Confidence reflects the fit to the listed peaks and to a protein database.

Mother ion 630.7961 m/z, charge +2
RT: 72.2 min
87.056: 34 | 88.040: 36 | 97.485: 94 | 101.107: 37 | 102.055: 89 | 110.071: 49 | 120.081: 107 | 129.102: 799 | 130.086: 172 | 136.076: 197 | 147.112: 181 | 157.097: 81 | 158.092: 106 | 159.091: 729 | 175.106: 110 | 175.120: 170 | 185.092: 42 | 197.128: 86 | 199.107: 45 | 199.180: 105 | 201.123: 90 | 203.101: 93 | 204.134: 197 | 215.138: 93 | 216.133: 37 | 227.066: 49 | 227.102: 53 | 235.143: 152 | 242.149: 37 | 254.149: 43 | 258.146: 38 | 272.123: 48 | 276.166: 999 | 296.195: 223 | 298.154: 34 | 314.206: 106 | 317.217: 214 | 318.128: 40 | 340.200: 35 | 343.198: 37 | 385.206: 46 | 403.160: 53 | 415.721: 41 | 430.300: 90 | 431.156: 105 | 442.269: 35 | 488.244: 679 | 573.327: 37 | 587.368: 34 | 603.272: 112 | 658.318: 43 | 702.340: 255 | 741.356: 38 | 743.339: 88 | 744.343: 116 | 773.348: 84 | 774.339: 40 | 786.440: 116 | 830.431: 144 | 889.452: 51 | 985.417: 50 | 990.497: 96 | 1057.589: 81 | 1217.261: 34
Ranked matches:
#1 [Acetyl]-SDWKVDPDTR	near certain, 99%
Modified residues: acetylation on the N-terminus
Formula: C54H81N15O20
Theoretical neutral mass: 1259.5782 Da
Explained intensity: 46%
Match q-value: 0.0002
From protein: ADP-ribosylation factor GTPase-activating protein GCS1 (GCS1, P35197)
Residues: 2-11
Observed mass: 1259.578 Da
Peak assignments:
y1: 175.120
y2: 276.166
y4: 488.244
y5: 603.272
y6: 702.340
y7: 830.431
y7(2+): 415.721
b3: 431.156
b5: 658.318
b6: 773.348
b8: 985.417
y1-17: 158.092
b2-18: 227.066
a1: 102.055
a3: 403.160
int. KVD: 343.198
immonium D: 88.040
immonium K: 101.107
immonium W: 159.091

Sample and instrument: The biological material was derived from Saccharomyces cerevisiae. For digestion, trypsin was used. Instrument | Q Exactive.